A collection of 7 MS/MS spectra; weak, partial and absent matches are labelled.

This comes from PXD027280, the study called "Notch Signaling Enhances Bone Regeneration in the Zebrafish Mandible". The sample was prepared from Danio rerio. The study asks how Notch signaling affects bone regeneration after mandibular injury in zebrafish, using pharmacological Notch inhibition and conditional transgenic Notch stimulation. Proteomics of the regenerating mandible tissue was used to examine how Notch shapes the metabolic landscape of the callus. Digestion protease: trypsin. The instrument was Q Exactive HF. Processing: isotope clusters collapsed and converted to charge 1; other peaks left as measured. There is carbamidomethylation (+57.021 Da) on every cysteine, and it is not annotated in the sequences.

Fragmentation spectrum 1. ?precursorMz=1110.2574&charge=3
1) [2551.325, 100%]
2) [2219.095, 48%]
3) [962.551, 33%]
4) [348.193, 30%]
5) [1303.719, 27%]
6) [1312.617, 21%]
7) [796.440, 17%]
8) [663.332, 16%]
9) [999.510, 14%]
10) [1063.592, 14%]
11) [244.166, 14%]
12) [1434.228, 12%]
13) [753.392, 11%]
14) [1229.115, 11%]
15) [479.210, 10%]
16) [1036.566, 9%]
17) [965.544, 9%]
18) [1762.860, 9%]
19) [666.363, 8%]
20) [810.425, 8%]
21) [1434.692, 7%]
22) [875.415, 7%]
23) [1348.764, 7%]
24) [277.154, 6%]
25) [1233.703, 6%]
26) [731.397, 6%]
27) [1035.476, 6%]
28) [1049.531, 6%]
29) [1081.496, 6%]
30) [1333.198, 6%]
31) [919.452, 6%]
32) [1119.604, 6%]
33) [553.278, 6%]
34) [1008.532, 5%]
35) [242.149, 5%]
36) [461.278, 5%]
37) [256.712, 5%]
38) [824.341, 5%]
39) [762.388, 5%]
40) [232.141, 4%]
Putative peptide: ALYLSDLPDFTFSEITLSEIKFPEINVPK selected as M+2 (prob. 0.60)
Explained peaks:
- 244.166: y2
- 348.193: b3
- 461.278: b4
- 479.210: internal YLSD
- 663.332: b6
- 2551.325: y22

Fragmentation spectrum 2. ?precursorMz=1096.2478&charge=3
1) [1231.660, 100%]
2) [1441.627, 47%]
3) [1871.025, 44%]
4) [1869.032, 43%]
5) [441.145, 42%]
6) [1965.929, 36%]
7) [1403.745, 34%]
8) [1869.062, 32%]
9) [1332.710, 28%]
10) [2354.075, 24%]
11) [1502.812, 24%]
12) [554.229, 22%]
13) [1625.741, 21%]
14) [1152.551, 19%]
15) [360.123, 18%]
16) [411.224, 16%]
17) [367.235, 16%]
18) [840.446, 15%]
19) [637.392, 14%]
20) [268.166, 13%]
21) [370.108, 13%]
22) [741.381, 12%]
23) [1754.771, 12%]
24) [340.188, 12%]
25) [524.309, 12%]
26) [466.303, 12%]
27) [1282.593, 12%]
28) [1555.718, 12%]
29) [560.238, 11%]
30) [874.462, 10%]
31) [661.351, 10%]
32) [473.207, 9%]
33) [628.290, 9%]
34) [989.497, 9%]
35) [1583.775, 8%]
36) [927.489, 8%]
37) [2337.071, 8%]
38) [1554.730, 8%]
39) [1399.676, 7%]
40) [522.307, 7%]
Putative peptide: EM[Oxidation]TISPDSTQVLVPGLVVATPYNVHVYALR selected as M+1 (prob. 0.60)
Explained peaks:
- 268.166: internal PGL
- 360.123: b3-H2O
- 367.235: internal LVPG
- 466.303: internal PGLVV
- 473.207: b4-H2O
- 522.307: y4
- 560.238: b5-H2O
- 628.290: internal PDSTQV
- 1231.660: y10
- 1332.710: y11
- 1399.676: b13-H2O
- 1403.745: y12
- 1502.812: y13
- 1554.730: b15-NH3
- 1869.032: y17

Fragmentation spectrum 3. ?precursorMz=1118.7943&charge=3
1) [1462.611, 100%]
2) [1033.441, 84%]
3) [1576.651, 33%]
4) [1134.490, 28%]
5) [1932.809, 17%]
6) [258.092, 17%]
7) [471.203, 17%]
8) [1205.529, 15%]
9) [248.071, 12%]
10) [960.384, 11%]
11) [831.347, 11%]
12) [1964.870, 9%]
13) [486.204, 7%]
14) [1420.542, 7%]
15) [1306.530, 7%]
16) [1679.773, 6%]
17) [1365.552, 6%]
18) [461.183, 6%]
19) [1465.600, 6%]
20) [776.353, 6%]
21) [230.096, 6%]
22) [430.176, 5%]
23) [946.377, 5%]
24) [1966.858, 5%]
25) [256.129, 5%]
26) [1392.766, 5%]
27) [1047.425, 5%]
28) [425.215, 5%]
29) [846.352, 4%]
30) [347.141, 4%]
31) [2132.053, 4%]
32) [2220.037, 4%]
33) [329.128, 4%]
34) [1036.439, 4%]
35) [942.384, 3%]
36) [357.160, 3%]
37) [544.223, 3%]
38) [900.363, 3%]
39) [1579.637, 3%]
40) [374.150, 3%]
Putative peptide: SCVNPCLDTCVNPCVNPCATPCSTYSYR selected as M+2 (prob. 0.98)
Modified residues: only the fixed ones | Matched intensity: 83% | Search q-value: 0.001
Explained peaks:
- 230.096: internal PC-CO
- 248.071: b2
- 258.092: internal PC
- 329.128: b3-H2O
- 347.141: b3
- 357.160: internal PCV
- 374.150: internal CVN
- 425.215: y3
- 430.176: internal PCAT
- 461.183: b4
- 471.203: internal CVNP
- 486.204: internal PCLD
- 776.353: y6
- 831.347: b7
- 946.377: b8
- 1033.441: y8
- 1047.425: b9
- 1134.490: y9
- 1205.529: y10
- 1306.530: b11
- 1365.552: y11
- 1462.611: y12
- 1576.651: y13
- 1932.809: y16

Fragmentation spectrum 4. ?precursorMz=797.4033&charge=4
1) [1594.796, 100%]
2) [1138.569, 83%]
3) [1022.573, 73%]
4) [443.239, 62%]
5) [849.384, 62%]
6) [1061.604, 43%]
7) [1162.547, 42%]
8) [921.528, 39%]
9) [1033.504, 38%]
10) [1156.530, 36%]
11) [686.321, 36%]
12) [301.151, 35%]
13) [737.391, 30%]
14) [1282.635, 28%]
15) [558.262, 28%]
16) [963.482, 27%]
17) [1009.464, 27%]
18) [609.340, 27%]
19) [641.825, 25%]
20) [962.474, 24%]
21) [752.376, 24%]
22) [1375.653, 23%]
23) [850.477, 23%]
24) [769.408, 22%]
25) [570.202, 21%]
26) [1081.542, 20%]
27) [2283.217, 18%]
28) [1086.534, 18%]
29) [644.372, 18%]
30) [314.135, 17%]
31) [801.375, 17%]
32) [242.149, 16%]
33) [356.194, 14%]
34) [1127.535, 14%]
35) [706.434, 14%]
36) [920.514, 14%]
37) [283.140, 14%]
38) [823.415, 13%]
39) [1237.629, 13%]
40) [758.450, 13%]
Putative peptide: NSVILQNLQPDTPYNINVEAIYQDGPGGR selected as M+1 (prob. 0.80); or NSVILQNLQPDTPYN[Deamidated]INVEAIYQDGPGGR (prob. 0.05)
Explained peaks for the leading candidate:
- 283.140: b3-H2O
- 301.151: b3
- 314.135: internal PDT
- 356.194: internal LQN
- 443.239: y5
- 558.262: y6
- 686.321: y7
- 849.384: y8
- 962.474: y9
- 963.482: y9 13C
- 1033.504: y10
- 1162.547: y11
- 1375.653: y13

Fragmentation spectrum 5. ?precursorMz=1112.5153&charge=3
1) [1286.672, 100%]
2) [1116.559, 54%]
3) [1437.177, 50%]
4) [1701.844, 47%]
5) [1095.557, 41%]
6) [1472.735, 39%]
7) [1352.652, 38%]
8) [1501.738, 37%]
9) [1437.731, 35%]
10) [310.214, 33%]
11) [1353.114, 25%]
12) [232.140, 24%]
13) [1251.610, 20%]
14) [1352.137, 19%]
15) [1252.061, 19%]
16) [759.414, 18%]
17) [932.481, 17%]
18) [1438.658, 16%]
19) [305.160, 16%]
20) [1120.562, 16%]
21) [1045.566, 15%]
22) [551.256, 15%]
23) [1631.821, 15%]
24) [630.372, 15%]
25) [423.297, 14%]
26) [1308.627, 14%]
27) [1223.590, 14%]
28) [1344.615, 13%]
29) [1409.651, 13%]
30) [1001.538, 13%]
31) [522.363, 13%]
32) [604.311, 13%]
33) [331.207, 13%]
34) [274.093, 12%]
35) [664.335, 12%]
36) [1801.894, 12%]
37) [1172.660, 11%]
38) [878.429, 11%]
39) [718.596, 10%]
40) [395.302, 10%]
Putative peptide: GGAFEGISNGPFGHGYGEGAGEGIDELEWIVGR selected as M+1 (prob. 0.85)
Modified residues: none | Matched intensity: 44% | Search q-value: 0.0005
Explained peaks:
- 232.140: y2
- 331.207: y3
- 630.372: y5
- 759.414: y6
- 1001.538: y8
- 1116.559: y9
- 1251.610: y24^2+
- 1286.672: y11
- 1308.627: y25^2+
- 1352.137: y26^2+
- 1353.114: b28^2+
- 1437.177: y28^2+
- 1472.735: y13

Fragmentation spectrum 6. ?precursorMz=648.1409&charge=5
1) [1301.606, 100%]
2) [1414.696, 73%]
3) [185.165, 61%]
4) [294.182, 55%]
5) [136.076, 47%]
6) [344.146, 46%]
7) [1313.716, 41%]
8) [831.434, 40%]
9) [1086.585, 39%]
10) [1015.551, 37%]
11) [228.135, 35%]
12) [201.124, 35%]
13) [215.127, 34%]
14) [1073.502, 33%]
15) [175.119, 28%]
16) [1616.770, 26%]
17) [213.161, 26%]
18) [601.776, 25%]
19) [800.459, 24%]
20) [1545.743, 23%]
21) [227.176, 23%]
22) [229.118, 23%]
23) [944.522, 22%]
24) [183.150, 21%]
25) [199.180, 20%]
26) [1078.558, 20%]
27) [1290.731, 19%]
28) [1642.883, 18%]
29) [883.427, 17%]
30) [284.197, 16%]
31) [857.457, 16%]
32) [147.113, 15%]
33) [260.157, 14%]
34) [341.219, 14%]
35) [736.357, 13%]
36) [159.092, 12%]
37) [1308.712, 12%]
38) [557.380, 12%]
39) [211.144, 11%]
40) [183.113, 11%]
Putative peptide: IVALAVEHQFVTPLTAMLVESNEEGRPER selected as M+1 (prob. 0.90)
Modified residues: none | Matched intensity: 48% | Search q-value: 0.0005
Explained peaks:
- 175.119: y1
- 183.113: internal VT-H2O
- 183.150: internal PL-CO
- 185.165: a2
- 201.124: internal VT
- 211.144: internal PL
- 213.161: b2
- 229.118: internal VE
- 284.197: b3
- 601.776: y10^2+
- 944.522: b9-NH3
- 1073.502: y9
- 1290.731: b12-H2O
- 1301.606: y11
- 1414.696: y12
- 1545.743: y13
- 1616.770: y14

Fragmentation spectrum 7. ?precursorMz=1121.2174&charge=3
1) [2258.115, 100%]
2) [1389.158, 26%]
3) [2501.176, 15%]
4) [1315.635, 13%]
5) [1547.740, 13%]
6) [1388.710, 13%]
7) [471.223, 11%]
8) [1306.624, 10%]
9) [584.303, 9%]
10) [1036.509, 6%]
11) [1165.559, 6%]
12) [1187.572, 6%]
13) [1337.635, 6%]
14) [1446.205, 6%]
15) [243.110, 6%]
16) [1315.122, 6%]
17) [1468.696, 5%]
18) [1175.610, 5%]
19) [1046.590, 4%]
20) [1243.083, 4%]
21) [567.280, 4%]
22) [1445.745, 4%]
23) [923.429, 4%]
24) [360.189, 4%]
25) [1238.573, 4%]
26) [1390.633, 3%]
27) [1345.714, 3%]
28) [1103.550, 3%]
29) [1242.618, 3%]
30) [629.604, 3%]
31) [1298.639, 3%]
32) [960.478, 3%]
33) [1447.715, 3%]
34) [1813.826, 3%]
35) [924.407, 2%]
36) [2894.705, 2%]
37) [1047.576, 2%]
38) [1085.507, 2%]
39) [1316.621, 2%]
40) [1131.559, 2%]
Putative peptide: DLNQLFQ[Deamidated]QDPSSRPGEPLTAELTEENFQR selected as M+1 (prob. 0.45); or DLNQLFQQ[Deamidated]DPSSRPGEPLTAELTEENFQR selected as M+1 (prob. 0.35); or DLNQLFQQDPSSRPGEPLTAELTEENFQR selected as M+2 (prob. 0.05)
Explained peaks for the leading candidate:
- 243.110: internal NQ
- 471.223: b4
- 567.280: b5-NH3
- 584.303: b5
- 923.429: y7
- 1036.509: y8
- 1085.507: b9-H2O
- 1165.559: y9
- 1306.624: y23-H2O^2+
- 1315.635: y23^2+
- 1337.635: y11
- 1389.158: y24^2+
- 1390.633: b25-NH3^2+
- 1547.740: y13
- 1813.826: b16
- 2258.115: y20
- 2501.176: y22